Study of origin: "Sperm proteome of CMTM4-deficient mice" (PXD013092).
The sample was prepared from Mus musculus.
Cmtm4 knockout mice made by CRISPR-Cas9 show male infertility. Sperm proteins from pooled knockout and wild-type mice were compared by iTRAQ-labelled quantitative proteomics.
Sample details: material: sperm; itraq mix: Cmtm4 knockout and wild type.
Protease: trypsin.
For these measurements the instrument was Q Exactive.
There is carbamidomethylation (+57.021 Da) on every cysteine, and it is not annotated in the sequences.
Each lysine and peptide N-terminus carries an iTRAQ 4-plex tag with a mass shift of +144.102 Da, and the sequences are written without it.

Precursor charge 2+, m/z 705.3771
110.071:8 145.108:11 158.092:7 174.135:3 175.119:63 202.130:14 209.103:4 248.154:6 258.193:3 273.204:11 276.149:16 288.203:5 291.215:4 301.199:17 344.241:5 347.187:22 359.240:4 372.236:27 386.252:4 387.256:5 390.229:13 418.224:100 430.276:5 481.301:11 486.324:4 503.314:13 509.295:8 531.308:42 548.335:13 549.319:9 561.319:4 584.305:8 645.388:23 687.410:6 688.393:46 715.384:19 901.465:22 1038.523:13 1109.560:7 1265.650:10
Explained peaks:
- 175.119: y1
- 715.384: y6
- 901.465: y7
- 1038.523: y8
- 1109.560: y9
- 202.130: b1
- 301.199: b2
- 372.236: b3
- 509.295: b4
- 158.092: y1-NH3
- 174.135: a1
- 273.204: a2
- 344.241: a3
- 481.301: a4
- 110.071: immonium H
- 145.108: tag ion
Candidates:
1) GVAHWGQQQVR - 0.99
Modified residues: only the fixed ones
Calculated mass: 1408.7446 Da
Mass error: -3.5 ppm
Intensity explained: 40%
Protein: Dynein axonemal heavy chain 8 (Dnah8, Q91XQ0)
Neutral mass: 1408.740 Da
Order not fixed by the main ion series: G6-V10